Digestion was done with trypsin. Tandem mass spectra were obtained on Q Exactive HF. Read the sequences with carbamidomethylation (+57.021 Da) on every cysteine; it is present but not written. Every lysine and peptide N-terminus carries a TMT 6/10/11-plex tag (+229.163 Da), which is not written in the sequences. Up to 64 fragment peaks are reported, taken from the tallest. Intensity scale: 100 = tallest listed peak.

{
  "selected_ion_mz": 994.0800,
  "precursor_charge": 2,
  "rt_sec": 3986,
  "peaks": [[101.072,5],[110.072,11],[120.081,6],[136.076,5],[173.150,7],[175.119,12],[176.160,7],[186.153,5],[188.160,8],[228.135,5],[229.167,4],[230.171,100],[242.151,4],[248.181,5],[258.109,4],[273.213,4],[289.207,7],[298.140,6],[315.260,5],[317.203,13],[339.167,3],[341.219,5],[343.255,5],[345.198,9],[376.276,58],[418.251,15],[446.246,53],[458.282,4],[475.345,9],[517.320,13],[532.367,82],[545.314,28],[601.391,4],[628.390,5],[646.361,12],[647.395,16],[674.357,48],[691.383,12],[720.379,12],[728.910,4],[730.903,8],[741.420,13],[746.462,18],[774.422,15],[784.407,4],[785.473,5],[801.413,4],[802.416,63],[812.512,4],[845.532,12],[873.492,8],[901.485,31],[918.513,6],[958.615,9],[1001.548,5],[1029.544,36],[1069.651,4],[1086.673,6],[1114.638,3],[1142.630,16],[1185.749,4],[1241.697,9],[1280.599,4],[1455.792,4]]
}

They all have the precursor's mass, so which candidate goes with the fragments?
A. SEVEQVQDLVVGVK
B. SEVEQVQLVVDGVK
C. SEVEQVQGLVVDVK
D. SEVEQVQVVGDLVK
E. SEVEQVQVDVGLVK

B: SEVEQVQLVVDGVK.

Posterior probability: 99%
Annotation:
mz,ion
101.072,imm Q
228.135,int QV
230.171,intact tag
242.151,int QL
258.109,int EQ
289.207,a1
317.203,b1
341.219,int VQL
376.276,y1
418.251,a2
446.246,b2
475.345,y2
517.320,a3
532.367,y3
545.314,b3
646.361,a4
647.395,y4
674.357,b4
746.462,y5
774.422,a5
784.407,b5-H2O
802.416,b5
845.532,y6
873.492,a6
901.485,b6
958.615,y7
1001.548,a7
1029.544,b7
1069.651,y8-NH3
1086.673,y8
1114.638,a8
1142.630,b8
1185.749,y9
1241.697,b9
1455.792,b11